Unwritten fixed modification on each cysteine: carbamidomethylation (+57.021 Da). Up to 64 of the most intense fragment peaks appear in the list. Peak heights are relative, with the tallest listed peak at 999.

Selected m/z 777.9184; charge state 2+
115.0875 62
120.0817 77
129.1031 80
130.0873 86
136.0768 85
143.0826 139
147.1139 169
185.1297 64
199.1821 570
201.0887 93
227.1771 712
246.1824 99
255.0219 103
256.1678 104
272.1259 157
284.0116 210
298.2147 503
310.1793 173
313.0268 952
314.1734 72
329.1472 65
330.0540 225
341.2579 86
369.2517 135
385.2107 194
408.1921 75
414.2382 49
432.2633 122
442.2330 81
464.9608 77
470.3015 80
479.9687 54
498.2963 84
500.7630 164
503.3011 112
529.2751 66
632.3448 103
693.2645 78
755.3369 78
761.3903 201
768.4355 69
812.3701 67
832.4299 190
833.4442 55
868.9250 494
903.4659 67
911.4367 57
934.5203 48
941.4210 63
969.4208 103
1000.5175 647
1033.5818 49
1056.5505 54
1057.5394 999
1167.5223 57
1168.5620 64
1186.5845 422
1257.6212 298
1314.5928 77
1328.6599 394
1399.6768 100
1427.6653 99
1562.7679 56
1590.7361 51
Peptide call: LLAAEGPAAQ[+0.9840]EAWVK
Posterior probability: 99%
Modifications: deamidation on Q10
Molecular formula: C71H111N17O22
Precursor mass error: +8.5 ppm
Backbone bonds with an ion: 13 of 14
Protein: Sesquipedalian-2 (PHETA2, Q6ICB4)
Protein positions: 100-114
Species: Homo sapiens
Precursor neutral mass: 1553.822 Da
Assignments:
| m/z | ion |
|---|---|
| 115.0875 | AA-28 internal |
| 129.1031 | y1-18 |
| 130.0873 | y1-17 |
| 143.0826 | AA internal |
| 147.1139 | y1 |
| 185.1297 | LA internal |
| 199.1821 | a2 |
| 201.0887 | AE internal |
| 227.1771 | b2 |
| 246.1824 | y2 |
| 256.1678 | LAA internal |
| 272.1259 | AAE internal |
| 298.2147 | b3 |
| 329.1472 | AAEG internal |
| 341.2579 | a4 |
| 369.2517 | b4 |
| 385.2107 | LAAE internal |
| 432.2633 | y3 |
| 470.3015 | a5 |
| 498.2963 | b5 |
| 500.7630 | y9^2+ |
| 503.3011 | y4 |
| 529.2751 | y10^2+ |
| 632.3448 | y5 |
| 761.3903 | y6 |
| 832.4299 | y7 |
| 903.4659 | y8 |
| 1000.5175 | y9 |
| 1057.5394 | y10 |
| 1168.5620 | y11-18 |
| 1186.5845 | y11 |
| 1257.6212 | y12 |
| 1328.6599 | y13 |

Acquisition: The sample analysed here came from Homo sapiens. Fragmented by HCD.